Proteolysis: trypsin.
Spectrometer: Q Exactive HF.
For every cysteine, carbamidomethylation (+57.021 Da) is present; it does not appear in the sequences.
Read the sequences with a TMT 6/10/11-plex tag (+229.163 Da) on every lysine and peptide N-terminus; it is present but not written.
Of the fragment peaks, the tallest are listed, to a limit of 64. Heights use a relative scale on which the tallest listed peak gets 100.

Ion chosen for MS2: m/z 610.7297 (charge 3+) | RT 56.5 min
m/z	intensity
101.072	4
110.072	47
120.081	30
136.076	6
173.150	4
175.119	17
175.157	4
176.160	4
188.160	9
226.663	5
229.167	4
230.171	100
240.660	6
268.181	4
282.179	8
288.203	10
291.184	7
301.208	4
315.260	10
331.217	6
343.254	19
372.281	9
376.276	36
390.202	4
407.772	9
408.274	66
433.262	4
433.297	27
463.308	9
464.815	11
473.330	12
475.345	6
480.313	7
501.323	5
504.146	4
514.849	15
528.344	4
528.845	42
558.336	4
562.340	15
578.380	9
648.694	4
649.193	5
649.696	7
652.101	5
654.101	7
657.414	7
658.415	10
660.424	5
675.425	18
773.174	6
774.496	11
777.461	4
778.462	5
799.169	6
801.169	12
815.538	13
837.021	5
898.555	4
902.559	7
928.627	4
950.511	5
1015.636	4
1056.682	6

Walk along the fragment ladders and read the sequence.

Since the precursor at m/z 610.7297 has charge 3+, its neutral mass is 1829.167 Da.

y series, C-terminal residue first, counted from water plus a proton (19.018):
y1 376.276: +357.258 = K(+229.16)
y2 433.297: +57.021 = G
y3 562.340: +129.043 = E
y4 675.425: +113.085 = L/I
y5 774.496: +99.071 = V
y6 902.559: +128.063 = Q
y7 1015.636: +113.077 = L/I
From the end of the y ladder to the whole peptide (MH+): 814.54 = a stretch that the mass alone does not identify

The b-ion series, read from the N-terminus, with a start of 1.007 (one proton):
b1 343.254: +342.247 = L/I with the terminal +229.16
b3 815.538: +472.284 = perhaps D + K(+229.16) (order unknown)
b4 928.627: +113.089 = L/I
b5 1056.682: +128.055 = Q

So far the sequence reads L[gap 472.284]LQVLEGK, with masses in place of the unread parts. Any L could be I.

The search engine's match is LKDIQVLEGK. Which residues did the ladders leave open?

Gap 472.284 -> K(+229.16)D (472.285)
Total: 1829.159 Da calculated, 1829.167 Da from the precursor.

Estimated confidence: high, 99%
Identified fragments: 101.072: imm(Q); 230.171: whole tag; 315.260: a1; 343.254: b1; 376.276: y1; 408.274: b3++; 433.297: y2; 464.815: b4++; 528.845: b5++; 562.340: y3; 578.380: b6++; 657.414: y4-H2O; 675.425: y4; 774.496: y5; 815.538: b3; 902.559: y6; 928.627: b4; 1015.636: y7; 1056.682: b5